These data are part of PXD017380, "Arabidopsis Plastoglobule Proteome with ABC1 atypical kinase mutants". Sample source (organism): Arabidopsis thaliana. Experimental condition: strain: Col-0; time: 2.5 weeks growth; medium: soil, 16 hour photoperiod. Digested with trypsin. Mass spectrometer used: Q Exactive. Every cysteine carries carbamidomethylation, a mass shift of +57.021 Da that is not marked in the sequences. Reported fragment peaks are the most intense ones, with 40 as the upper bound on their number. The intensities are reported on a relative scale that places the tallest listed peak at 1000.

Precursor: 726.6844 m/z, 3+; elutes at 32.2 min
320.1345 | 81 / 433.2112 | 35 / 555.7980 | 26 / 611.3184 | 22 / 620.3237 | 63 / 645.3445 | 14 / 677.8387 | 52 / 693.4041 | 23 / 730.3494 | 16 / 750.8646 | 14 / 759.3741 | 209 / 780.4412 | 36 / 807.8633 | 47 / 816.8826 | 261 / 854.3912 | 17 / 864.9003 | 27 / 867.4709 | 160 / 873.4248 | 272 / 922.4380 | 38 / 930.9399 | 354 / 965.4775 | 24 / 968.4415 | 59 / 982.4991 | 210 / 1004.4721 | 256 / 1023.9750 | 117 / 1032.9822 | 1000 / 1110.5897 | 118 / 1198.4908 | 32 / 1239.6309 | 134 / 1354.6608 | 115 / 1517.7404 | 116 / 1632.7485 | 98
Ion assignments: 433.2112 -> b4, 555.7980 -> y9++, 611.3184 -> y10-H2O++, 620.3237 -> y10++, 677.8387 -> y11++, 693.4041 -> y5, 750.8646 -> y12-NH3++, 759.3741 -> y12++, 780.4412 -> y6, 807.8633 -> y13-H2O++, 816.8826 -> y13++, 864.9003 -> y14-NH3++, 867.4709 -> y7, 873.4248 -> y14++, 922.4380 -> y15-NH3++, 930.9399 -> y15++, 965.4775 -> y8-NH3, 982.4991 -> y8, 1004.4721 -> y16++, 1023.9750 -> y17-H2O++, 1032.9822 -> y17++, 1110.5897 -> y9, 1239.6309 -> y10, 1354.6608 -> y11, 1517.7404 -> y12, 1632.7485 -> y13
Proposed peptide: IGFDLDYDEKDSSYNRIK (99%)
Modifications: none; Theoretical neutral mass: 2177.0277 Da; Explained intensity: 95%; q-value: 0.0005